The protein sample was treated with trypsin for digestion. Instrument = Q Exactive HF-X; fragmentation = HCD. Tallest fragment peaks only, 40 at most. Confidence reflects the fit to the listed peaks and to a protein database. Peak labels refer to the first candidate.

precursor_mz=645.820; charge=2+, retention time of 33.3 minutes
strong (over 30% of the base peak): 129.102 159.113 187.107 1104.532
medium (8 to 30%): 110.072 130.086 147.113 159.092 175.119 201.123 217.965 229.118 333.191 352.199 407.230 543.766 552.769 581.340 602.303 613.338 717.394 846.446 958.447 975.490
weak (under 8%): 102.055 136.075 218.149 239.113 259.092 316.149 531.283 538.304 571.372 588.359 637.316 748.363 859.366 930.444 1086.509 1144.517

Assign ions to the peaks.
{"y1": 147.113, "y2": 333.191, "y4": 588.359, "y6": 846.446, "y7": 975.490, "y8": 1104.532, "y8^2": 552.769, "y9^2": 602.303, "b2": 187.107, "b3": 316.149, "b8": 958.447, "b9": 1144.517, "y1-18": 129.102, "y1-17": 130.086, "y8-18": 1086.509, "y8-18^2": 543.766, "a2": 159.113, "VE-28 internal": 201.123, "VE internal": 229.118, "EE internal": 259.092, "E immonium": 102.055, "W immonium": 159.092}

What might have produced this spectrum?
SVEEEERVWK
Est. probability: 99%

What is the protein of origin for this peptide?
Ribosome-binding protein 1 (Rrbp1, Q99PL5), residues 1347 to 1356.

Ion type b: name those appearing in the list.
b2, b3, b8 and b9.

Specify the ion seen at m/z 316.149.
The signal at m/z 316.149 is annotated b3: the first 3 residues (SVE), charge 1+.